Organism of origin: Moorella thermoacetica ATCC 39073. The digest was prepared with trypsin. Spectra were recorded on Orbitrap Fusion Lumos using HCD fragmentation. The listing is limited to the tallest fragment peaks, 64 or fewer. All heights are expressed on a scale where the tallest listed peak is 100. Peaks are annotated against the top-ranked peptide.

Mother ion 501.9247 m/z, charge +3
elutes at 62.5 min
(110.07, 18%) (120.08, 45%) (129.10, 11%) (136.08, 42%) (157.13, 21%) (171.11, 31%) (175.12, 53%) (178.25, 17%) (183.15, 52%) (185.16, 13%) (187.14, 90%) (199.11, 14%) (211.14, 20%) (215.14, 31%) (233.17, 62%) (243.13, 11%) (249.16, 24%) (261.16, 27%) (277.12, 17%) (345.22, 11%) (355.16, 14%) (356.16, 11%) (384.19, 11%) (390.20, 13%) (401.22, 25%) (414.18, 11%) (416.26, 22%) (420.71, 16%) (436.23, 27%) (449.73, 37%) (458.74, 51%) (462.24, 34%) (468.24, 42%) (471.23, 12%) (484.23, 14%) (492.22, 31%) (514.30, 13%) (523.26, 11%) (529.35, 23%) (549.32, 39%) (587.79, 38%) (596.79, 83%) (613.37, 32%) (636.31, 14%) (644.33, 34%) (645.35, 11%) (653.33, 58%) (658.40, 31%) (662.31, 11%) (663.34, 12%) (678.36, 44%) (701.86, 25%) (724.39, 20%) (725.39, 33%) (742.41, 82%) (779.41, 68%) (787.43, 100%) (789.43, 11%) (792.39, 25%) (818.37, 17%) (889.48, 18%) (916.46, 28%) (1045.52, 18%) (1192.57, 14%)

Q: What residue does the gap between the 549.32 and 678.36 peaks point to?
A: Taking the difference yields 129.04, in agreement with glutamate (E), residue mass 129.04.

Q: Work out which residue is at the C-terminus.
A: Residue: arginine (R).

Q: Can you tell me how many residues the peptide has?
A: The peptide is 12 residues long.

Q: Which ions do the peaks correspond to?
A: 175.12 -> y1, 436.23 -> y3, 549.32 -> y4, 678.36 -> y5, 779.41 -> y6, 916.46 -> y7, 458.74 -> y7^2, 1045.52 -> y8, 523.26 -> y8^2, 1192.57 -> y9, 596.79 -> y9^2, 653.33 -> y10^2, 701.86 -> y11^2, 468.24 -> y11^3, 199.11 -> b2, 449.73 -> y7-H2O^2, 587.79 -> y9-H2O^2, 644.33 -> y10-H2O^2, 171.11 -> a2, 390.20 -> int(IFE), 414.18 -> int(FEH), 110.07 -> immonium H, 120.08 -> immonium F

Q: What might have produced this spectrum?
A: TPIFEHTELFNR (0.99)
Probably mixed in: TLEELAGIR (2+, m/z 501.29): 215.14 -> b2, 345.22 -> y3, 416.26 -> y4, 529.35 -> y5, 787.43 -> y7